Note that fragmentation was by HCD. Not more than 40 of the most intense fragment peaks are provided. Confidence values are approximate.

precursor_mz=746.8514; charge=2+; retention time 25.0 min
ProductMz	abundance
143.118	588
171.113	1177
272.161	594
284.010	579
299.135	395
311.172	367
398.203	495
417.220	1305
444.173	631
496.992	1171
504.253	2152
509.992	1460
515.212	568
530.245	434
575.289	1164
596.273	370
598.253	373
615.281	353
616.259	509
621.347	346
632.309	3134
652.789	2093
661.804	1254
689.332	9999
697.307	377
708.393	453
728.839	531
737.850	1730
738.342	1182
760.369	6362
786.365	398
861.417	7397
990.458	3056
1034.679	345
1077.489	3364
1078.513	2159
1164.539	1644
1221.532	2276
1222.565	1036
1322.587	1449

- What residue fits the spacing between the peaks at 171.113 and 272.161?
  Subtraction gives 101.048, which matches the residue mass of threonine (T) (101.048).

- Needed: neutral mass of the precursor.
  It is 1491.688 Da, since (m/z − 1.00728) × 2 gives that value.

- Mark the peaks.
  689.33 is y9+, 861.42 is y11+, 760.37 is y10+, 1077.49 is y13+, 632.31 is y8+, 990.46 is y12+, 1221.53 is y15+, 504.25 is y6+, 652.79 is y16-H2O++, 737.85 is parent-H2O++, 1322.59 is y16+, 417.22 is y5+, 661.80 is y16++, 738.34 is parent-NH3++, 171.11 is b2+, 575.29 is y7+, 272.16 is b3+, 143.12 is a2+, 398.20 is b5-H2O+, 530.25 is y13-H2O++, 786.37 is b9-H2O+, 311.17 is b4-H2O+, 615.28 is y8-NH3+

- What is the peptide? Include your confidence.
  VATGSSETAGGASGGGAR
Est. probability: 99%